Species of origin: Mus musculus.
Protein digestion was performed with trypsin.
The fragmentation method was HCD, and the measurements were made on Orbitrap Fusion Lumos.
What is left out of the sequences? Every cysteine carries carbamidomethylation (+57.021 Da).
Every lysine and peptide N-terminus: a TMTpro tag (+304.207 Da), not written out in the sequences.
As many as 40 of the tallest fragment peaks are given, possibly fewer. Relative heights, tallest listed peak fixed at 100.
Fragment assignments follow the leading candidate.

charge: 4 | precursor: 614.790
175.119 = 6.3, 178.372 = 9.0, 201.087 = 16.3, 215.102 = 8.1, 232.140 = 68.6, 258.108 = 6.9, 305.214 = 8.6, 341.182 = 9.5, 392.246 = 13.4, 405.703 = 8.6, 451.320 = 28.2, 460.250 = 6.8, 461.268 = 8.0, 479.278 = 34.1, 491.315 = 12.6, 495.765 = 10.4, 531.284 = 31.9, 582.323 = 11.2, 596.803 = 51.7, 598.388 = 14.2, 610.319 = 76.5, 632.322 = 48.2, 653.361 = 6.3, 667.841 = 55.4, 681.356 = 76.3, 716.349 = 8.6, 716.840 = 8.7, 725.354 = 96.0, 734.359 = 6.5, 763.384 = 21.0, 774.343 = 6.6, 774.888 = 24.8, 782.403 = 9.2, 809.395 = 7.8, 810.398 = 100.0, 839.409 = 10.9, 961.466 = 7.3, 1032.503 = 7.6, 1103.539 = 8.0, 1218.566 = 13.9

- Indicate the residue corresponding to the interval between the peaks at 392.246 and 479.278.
  The gap equals 87.032 and corresponds to serine (S), which has a residue mass of 87.032.

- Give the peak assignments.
  175.119 y(1) +R, 232.140 y(2) +G, 460.250 y(4) +ID, 774.343 y(14)^2, 392.246 b(1) +S, 479.278 b(2) +S, 610.319 b(3) +M, 681.356 b(4) +A, 810.398 b(5) +E, 763.384 y(7)-H3PO4, 495.765 y(9)-H3PO4^2, 531.284 y(10)-H3PO4^2, 596.803 y(11)-H3PO4^2, 632.322 y(12)-H3PO4^2, 667.841 y(13)-H3PO4^2, 725.354 y(14)-H3PO4^2, 774.888 y(15)-H3PO4^2, 839.409 y(16)-H3PO4^2, 461.268 b(2)-H2O, 582.323 a(3), 653.361 a(4), 782.403 a(5), 201.087 internal-AE, 215.102 internal-VD, 258.108 internal-DAA, 305.214 cleaved tag

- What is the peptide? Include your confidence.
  {"SSMAEVDAAMAARPHS(+79.97)IDGR": "99%"}

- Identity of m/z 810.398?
  The ion observed at m/z 810.398 is b(5). It represents the first 5 residues (SSMAE), charge 1+.

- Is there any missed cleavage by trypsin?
  No missed cleavages.

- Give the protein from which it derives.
  Heterogeneous nuclear ribonucleoproteins A2/B1 (Hnrnpa2b1, O88569), residues 70 to 89.